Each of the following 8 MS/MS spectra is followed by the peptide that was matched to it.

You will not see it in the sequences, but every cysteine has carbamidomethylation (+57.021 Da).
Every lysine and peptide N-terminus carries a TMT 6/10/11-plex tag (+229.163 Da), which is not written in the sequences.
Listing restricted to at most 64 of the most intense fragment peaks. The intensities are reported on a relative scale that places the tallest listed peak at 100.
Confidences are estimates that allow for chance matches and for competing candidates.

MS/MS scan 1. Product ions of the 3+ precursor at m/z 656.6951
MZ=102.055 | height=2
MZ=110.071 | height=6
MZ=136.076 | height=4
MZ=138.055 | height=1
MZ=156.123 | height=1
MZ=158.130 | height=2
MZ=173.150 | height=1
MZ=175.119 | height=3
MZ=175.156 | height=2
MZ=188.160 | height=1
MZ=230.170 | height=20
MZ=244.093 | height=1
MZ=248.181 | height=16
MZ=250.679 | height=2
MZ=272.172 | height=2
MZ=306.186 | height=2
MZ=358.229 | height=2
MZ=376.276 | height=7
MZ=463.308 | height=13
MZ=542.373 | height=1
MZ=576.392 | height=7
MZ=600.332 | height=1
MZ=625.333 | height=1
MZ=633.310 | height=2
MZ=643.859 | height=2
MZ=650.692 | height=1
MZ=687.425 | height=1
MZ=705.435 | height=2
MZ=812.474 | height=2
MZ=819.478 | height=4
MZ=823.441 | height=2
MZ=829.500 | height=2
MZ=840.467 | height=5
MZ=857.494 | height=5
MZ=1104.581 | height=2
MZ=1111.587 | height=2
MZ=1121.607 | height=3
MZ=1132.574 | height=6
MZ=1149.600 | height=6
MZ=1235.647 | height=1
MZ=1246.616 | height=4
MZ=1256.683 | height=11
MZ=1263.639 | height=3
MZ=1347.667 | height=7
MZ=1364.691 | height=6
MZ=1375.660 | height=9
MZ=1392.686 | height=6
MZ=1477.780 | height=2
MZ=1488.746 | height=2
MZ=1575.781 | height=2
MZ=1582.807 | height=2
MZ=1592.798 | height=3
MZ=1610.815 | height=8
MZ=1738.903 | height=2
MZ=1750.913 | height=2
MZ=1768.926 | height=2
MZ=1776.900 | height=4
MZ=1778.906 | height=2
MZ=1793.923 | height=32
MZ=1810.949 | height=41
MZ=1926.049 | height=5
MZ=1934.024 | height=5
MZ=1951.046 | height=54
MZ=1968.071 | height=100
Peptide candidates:
- RRWEYENELSK (confident)
Chemical formula: C82[13C]8H140N22[15N]2O25 | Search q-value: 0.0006 | Measured neutral mass: 1967.063 Da
Interpreted peaks: p at 1968.071, whole tag at 230.170, y2 at 463.308, b8-NH3 at 1375.660, y1 at 376.276, y3 at 576.392, b8 at 1392.686, b6-NH3 at 1132.574, a8 at 1364.691, b6 at 1149.600, b4 at 857.494, b4-NH3 at 840.467, y5 at 819.478, imm Y at 136.076, b7-NH3 at 1246.616, b10 at 1592.798, a6 at 1121.607, b7 at 1263.639, y4 at 705.435, b9-NH3 at 1488.746, imm E at 102.055, y7 at 1111.587, y10 at 1582.807, a4 at 829.500, b10-NH3 at 1575.781, a7 at 1235.647, y4-H2O at 687.425, b2 at 542.373, p-H2O^3 at 650.692

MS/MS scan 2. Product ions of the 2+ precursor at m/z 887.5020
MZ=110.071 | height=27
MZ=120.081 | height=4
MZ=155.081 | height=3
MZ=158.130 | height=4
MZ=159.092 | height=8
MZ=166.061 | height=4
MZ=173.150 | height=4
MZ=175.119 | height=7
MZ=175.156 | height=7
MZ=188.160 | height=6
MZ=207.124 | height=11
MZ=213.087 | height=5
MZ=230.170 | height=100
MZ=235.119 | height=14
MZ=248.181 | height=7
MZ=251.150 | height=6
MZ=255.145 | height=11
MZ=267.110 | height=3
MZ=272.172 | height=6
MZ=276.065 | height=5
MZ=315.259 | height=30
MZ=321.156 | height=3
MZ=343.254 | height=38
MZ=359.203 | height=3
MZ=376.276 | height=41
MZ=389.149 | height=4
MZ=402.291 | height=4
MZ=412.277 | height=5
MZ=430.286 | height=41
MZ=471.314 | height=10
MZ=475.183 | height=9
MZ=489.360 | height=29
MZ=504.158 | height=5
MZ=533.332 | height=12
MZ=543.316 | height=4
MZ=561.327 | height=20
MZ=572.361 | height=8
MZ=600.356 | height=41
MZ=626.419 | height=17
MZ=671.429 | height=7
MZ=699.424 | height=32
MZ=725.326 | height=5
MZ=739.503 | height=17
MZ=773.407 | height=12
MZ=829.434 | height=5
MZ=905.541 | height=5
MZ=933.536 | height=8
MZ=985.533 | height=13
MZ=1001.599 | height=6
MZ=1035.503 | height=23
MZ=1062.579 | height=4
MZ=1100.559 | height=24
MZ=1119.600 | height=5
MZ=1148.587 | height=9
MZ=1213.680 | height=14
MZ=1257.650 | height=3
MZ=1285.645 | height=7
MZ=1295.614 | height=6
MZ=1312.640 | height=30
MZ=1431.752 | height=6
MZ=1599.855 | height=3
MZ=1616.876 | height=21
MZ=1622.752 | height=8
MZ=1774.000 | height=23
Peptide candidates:
- ISMPDFDLHLK (confident)
Chemical formula: C76[13C]8H134N16[15N]2O21S | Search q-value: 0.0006 | Measured neutral mass: 1772.989 Da
Interpreted peaks: whole tag at 230.170, y1 at 376.276, b2 at 430.286, b1 at 343.254, a1 at 315.259, y2 at 489.360, imm H at 110.071, p at 1774.000, b7 at 1035.503, b3 at 561.327, y3 at 626.419, y4 at 739.503, y8 at 1213.680, b5 at 773.407, a3 at 533.332, int PDFD at 475.183, b8 at 1148.587, b9 at 1285.645, y10 at 1431.752, y6 at 1001.599, int LH at 251.150, b2-H2O at 412.277, int PD at 213.087, int PDFDLH at 725.326, b3-H2O at 543.316, imm F at 120.081, a2 at 402.291, a9 at 1257.650

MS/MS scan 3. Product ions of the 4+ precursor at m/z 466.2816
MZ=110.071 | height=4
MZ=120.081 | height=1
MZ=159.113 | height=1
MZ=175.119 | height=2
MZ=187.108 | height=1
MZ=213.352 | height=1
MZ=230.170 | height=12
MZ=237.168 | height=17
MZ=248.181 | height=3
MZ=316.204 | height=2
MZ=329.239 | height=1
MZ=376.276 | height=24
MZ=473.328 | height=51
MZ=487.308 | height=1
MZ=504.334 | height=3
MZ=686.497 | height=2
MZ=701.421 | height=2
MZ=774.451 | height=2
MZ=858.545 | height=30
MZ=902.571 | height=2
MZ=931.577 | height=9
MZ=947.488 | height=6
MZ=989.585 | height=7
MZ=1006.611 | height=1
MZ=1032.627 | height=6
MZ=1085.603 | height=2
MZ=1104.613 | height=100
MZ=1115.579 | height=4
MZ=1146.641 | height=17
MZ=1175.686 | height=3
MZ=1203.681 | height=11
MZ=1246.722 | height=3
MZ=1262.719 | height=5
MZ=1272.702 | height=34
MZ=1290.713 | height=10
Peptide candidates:
- VKGDMDVSVPK (confident)
Chemical formula: C74[13C]12H147N16[15N]3O23S | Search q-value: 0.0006 | Measured neutral mass: 1861.097 Da
Interpreted peaks: b6 at 1104.613, y2 at 473.328, b8-H2O at 1272.702, b4 at 858.545, y1 at 376.276, y2^2 at 237.168, whole tag at 230.170, b7 at 1203.681, b8 at 1290.713, b5 at 989.585, a8 at 1262.719, a7 at 1175.686, b2 at 686.497, b1 at 329.239, int VS at 187.108, int VS-CO at 159.113

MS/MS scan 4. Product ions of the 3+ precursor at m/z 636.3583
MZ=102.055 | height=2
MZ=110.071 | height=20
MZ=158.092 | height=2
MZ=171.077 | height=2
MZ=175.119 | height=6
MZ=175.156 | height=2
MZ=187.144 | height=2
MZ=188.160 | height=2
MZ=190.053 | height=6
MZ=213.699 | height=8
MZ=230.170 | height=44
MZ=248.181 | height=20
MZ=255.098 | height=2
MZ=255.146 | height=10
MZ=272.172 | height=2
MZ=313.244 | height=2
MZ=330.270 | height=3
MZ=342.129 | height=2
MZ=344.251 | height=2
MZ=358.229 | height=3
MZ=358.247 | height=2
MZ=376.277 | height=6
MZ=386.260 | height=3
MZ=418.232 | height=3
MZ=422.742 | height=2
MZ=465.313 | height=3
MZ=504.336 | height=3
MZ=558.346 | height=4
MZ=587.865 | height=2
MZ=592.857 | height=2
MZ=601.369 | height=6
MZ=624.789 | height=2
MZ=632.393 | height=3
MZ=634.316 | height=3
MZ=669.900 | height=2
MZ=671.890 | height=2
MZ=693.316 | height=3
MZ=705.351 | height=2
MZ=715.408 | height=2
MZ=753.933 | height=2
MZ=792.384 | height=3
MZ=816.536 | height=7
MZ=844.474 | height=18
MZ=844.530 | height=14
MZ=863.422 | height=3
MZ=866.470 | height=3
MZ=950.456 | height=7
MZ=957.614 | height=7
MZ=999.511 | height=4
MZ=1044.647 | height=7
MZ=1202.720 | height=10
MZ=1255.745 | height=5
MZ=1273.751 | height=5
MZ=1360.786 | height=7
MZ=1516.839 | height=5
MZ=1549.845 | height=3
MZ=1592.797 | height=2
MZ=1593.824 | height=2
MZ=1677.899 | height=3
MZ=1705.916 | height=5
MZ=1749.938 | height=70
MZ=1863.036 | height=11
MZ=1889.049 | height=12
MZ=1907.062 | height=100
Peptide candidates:
- QKELSASASSSTPR (confident)
Chemical formula: C74[13C]8H141N21[15N]2O28 | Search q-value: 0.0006 | Measured neutral mass: 1906.053 Da
Interpreted peaks: p at 1907.062, whole tag at 230.170, b3 at 844.530, b7 at 1202.720, y2-NH3 at 255.146, b5 at 1044.647, a3 at 816.536, y10 at 950.456, b4 at 957.614, b9 at 1360.786, y1 at 175.119, b11-H2O at 1516.839, b8 at 1273.751, b8-H2O at 1255.745, b6^2 at 558.346, y8 at 792.384, y6 at 634.316, y9 at 863.422, y13 at 1549.845, b1 at 358.229, y1-NH3 at 158.092, y7 at 705.351, b2^2 at 358.247, imm E at 102.055, b10-H2O^2 at 715.408, y2 at 272.172, b7-H2O^2 at 592.857, b9-H2O^2 at 671.890

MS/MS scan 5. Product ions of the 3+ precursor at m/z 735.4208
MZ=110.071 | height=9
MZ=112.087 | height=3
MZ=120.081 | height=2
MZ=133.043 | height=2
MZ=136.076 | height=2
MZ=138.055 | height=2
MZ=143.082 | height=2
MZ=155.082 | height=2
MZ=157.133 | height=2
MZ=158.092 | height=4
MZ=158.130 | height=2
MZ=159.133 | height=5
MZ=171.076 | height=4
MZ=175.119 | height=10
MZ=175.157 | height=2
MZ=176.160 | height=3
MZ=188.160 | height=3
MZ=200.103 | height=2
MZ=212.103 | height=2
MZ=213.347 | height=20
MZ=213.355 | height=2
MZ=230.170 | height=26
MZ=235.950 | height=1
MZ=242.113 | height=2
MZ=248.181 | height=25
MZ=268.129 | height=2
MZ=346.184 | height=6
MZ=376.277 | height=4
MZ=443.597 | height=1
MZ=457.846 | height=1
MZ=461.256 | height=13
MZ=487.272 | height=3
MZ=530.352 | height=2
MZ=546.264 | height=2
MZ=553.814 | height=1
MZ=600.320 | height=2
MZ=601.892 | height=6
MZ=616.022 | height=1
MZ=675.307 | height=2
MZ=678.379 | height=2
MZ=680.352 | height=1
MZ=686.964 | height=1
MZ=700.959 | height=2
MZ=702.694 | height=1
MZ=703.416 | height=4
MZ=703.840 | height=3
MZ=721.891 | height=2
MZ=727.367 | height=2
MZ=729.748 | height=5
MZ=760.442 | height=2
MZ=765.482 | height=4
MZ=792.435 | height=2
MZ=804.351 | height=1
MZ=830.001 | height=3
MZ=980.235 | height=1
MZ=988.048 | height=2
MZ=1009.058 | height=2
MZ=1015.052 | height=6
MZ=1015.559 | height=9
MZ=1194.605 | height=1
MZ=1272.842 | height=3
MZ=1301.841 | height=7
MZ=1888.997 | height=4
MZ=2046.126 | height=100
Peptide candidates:
- EKKEVVEEAENGR (confident)
Chemical formula: C86[13C]12H165N22[15N]3O31 | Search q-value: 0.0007 | Measured neutral mass: 2203.241 Da
Interpreted peaks: whole tag at 230.170, y1 at 175.119, b5 at 1301.841, y3 at 346.184, b4^2 at 601.892, p-NH3^3 at 729.748, b7^2 at 765.482, y1-NH3 at 158.092, imm R-NH3 at 112.087, b8^2 at 830.001, b6^2 at 700.959, y5 at 546.264, y6 at 675.307, y7 at 804.351, y12^3 at 616.022

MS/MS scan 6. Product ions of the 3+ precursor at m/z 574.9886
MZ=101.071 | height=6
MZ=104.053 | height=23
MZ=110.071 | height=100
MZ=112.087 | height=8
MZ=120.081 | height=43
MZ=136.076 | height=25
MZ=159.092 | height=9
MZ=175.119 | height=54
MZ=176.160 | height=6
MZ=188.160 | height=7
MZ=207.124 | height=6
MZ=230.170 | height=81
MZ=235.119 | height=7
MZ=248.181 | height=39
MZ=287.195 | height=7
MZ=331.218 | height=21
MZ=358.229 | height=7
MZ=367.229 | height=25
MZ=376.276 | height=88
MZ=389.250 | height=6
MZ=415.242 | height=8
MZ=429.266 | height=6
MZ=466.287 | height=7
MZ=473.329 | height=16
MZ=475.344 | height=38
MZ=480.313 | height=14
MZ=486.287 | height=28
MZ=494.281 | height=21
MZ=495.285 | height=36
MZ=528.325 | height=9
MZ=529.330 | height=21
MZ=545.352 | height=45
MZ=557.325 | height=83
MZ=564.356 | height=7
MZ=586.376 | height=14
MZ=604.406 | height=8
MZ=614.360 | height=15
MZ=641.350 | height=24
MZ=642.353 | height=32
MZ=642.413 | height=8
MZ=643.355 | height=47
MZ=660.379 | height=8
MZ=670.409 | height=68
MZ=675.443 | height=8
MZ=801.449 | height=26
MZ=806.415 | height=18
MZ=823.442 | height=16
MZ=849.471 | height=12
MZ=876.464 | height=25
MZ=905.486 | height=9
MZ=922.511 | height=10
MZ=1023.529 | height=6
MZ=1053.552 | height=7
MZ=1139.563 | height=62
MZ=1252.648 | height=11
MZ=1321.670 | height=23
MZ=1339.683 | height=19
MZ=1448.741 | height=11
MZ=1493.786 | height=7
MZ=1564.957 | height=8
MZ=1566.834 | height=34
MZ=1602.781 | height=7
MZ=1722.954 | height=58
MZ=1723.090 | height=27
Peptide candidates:
- GAAGALMVYDITRR (confident)
Chemical formula: C72[13C]4H128N21[15N]O21S | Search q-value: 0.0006 | Measured neutral mass: 1721.944 Da
Interpreted peaks: b5 at 557.325, whole tag at 230.170, b6 at 670.409, p at 1722.954, y1 at 175.119, y5-NH3 at 643.355, y4 at 545.352, b4 at 486.287, b7 at 801.449, imm Y at 136.076, imm M at 104.053, a5 at 529.330, y2 at 331.218, y6-NH3 at 806.415, y6 at 823.442, y7 at 922.511, y7-NH3 at 905.486, y4-NH3 at 528.325, imm R-NH3 at 112.087, a6 at 642.413, y3-NH3 at 415.242, y5 at 660.379, y8 at 1053.552, b1 at 287.195, b2 at 358.229, b3 at 429.266

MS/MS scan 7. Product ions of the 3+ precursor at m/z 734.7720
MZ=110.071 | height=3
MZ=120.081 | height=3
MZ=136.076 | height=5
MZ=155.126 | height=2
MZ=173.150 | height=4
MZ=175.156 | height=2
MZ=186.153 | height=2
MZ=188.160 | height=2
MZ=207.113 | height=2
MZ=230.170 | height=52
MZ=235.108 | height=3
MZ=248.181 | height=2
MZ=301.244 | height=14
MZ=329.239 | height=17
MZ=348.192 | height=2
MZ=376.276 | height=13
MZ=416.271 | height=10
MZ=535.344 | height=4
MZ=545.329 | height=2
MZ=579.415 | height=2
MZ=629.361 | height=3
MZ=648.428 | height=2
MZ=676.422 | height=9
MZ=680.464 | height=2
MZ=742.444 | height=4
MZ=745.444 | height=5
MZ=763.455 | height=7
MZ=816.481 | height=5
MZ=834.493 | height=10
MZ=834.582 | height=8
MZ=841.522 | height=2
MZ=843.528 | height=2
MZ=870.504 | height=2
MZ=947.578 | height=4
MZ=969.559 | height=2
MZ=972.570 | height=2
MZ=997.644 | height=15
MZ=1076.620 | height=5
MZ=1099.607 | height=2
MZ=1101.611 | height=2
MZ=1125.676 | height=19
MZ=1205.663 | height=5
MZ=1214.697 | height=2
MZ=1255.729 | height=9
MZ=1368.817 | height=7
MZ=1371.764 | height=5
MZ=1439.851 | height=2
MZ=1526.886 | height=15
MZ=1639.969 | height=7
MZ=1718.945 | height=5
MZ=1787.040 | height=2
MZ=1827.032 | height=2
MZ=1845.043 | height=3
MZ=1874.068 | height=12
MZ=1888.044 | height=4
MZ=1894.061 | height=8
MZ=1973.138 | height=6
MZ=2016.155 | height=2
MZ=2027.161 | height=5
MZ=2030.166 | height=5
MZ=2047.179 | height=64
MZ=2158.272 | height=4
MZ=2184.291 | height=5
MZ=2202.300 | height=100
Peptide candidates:
- VSFLSALEEYTKK (confident)
Chemical formula: C94[13C]12H171N18[15N]3O28 | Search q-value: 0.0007 | Measured neutral mass: 2201.294 Da
Interpreted peaks: p at 2202.300, whole tag at 230.170, b1 at 329.239, y4 at 997.644, y9 at 1526.886, a1 at 301.244, y1 at 376.276, y12 at 1874.068, b2 at 416.271, b6 at 834.493, y6 at 1255.729, b4 at 676.422, y3 at 834.582, y7 at 1368.817, y10 at 1639.969, b5 at 763.455, b5-H2O at 745.444, b8 at 1076.620, b9 at 1205.663, b6-H2O at 816.481, imm Y at 136.076, a3 at 535.344, b7 at 947.578, imm F at 120.081, y8 at 1439.851, y11 at 1787.040, b3-H2O at 545.329, int SFL at 348.192, a4 at 648.428, b12 at 1827.032

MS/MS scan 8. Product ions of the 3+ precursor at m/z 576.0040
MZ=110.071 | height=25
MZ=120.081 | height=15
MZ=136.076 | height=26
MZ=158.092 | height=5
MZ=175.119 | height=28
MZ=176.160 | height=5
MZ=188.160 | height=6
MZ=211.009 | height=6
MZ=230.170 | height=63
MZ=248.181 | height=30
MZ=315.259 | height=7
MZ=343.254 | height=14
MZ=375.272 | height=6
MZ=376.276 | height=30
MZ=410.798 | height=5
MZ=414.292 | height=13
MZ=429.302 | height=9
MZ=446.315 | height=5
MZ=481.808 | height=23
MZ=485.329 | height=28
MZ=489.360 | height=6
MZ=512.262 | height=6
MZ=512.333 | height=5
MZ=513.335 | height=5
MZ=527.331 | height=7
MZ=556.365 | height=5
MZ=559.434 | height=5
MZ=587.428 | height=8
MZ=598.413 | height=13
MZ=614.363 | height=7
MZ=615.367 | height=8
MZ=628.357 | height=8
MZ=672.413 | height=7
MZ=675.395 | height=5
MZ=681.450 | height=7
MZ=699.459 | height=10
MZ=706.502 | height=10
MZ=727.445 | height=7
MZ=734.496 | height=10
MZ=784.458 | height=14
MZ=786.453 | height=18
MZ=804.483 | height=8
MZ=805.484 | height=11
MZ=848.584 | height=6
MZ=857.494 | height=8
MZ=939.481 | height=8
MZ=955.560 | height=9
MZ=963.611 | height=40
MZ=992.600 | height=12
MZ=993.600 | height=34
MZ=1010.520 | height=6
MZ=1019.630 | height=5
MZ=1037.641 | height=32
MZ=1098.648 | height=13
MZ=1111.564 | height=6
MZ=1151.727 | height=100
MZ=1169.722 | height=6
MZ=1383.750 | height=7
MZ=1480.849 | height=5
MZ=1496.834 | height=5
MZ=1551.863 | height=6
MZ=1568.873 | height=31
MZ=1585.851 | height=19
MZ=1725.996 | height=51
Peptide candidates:
- LAALTAGDRVPWAR (confident)
Chemical formula: C75[13C]4H129N22[15N]O20 | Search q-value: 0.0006 | Measured neutral mass: 1724.990 Da
Interpreted peaks: whole tag at 230.170, p at 1725.996, y1 at 175.119, b3 at 485.329, y6 at 784.458, b1 at 343.254, b2 at 414.292, b4 at 598.413, b9 at 1098.648, b5 at 699.459, y5 at 628.357, y8-NH3 at 939.481, a1 at 315.259, b5-H2O at 681.450, y13 at 1383.750, y4-NH3 at 512.262, y10-NH3 at 1111.564, y9-NH3 at 1010.520, b12 at 1480.849, y1-NH3 at 158.092

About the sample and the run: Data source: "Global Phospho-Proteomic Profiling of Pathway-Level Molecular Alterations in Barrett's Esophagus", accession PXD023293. Derived from Homo sapiens. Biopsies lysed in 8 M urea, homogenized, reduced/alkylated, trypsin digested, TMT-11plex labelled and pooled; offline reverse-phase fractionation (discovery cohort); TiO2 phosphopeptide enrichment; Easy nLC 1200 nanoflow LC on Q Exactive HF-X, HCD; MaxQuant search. Enzyme: trypsin. Measurements were performed with Q Exactive HF-X as the instrument. Multiply charged fragments may be listed at their singly charged m/z, since the data were charge-deconvoluted.